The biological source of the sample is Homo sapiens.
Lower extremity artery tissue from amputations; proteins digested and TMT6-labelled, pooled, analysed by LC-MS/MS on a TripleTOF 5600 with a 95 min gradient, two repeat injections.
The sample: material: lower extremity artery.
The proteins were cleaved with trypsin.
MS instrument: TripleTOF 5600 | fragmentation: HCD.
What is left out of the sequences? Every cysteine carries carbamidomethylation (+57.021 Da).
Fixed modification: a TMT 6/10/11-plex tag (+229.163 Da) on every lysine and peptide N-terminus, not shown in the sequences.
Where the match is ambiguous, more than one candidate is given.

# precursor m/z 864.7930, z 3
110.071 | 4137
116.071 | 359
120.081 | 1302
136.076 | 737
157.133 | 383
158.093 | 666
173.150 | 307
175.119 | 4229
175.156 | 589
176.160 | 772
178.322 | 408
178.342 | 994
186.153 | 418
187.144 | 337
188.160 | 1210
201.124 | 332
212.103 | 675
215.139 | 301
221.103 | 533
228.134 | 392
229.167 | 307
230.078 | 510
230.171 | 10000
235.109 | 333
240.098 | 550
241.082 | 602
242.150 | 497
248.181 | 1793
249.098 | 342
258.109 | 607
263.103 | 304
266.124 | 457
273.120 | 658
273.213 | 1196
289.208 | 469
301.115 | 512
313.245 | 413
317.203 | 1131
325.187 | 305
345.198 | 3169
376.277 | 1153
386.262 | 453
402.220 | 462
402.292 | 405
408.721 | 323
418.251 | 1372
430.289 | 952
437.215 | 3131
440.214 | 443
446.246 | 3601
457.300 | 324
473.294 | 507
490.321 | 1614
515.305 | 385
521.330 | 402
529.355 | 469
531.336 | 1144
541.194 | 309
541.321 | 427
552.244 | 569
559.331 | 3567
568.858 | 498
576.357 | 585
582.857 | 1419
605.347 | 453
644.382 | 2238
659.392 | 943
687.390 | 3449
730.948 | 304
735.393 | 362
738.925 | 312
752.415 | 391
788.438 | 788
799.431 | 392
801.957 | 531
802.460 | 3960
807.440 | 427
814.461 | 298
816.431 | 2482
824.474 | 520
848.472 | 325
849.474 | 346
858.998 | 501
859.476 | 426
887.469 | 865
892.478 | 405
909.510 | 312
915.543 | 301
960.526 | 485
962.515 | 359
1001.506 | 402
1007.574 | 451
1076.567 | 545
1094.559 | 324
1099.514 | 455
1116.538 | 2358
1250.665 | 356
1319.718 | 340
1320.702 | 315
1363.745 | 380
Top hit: DTLQEANDILNNLKDFDR - confident
Mass error: -1.0 ppm
Explained intensity: 52%
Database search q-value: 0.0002
Source protein: Laminin subunit gamma-1 (LAMC1, P11047)
Residues: 1358-1375
Species: Homo sapiens
Stretches of unproven order: N11-L13, F16-D17
Fragment annotation: y1 (175.12) | y3 (437.22) | y4 (552.24) | y5 (909.51) | y8 (1250.67) | y9 (1363.75) | y10++ (738.93) | b1 (345.20) | b2 (446.25) | b3 (559.33) | b4 (687.39) | b5 (816.43) | b6 (887.47) | b7 (1001.51) | b8 (1116.54) | y1-NH3 (158.09) | y2-NH3 (273.12) | y5-NH3 (892.48) | b3-H2O (541.32) | b8-NH3 (1099.51) | a1 (317.20) | a2 (418.25) | a3 (531.34) | a4 (659.39) | a5 (788.44) | a6 (859.48) | internal-AND (301.12) | internal-KDFD (735.39) | imm F (120.08) | whole tag (230.17)